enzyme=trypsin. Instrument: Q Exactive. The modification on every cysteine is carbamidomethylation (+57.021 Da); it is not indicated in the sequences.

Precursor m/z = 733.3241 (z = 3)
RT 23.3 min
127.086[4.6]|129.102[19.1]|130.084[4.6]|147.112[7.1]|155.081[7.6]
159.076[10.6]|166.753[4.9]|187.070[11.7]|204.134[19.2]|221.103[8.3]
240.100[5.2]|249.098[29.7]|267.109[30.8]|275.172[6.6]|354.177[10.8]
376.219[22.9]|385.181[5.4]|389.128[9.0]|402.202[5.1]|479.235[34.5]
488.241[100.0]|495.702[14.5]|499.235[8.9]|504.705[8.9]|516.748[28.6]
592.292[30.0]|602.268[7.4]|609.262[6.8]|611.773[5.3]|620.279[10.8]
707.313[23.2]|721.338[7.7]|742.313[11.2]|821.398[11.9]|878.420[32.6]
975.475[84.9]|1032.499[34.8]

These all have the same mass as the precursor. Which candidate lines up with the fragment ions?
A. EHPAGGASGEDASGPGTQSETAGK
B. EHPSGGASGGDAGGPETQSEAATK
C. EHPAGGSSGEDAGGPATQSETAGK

Answer A: EHPAGGASGEDASGPGTQSETAGK.

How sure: 0.99
Fragment ions: 488.24: y10++, 975.48: y10, 1032.50: y11, 479.24: y10-H2O++, 878.42: y9, 267.11: b2, 592.29: y6, 249.10: b2-H2O, 516.75: y11++, 707.31: b8, 376.22: y4, 204.13: y2, 129.10: y1-H2O, 495.70: b11-H2O++, 821.40: y8, 187.07: internal GE, 354.18: internal PAGGA, 620.28: b7, 159.08: internal AS, 389.13: internal SGED, 504.71: b11++, 155.08: internal GP, 602.27: b7-H2O, 147.11: y1, 275.17: y3, 402.20: y8-H2O++, 130.08: y1-NH3, 127.09: internal GP-CO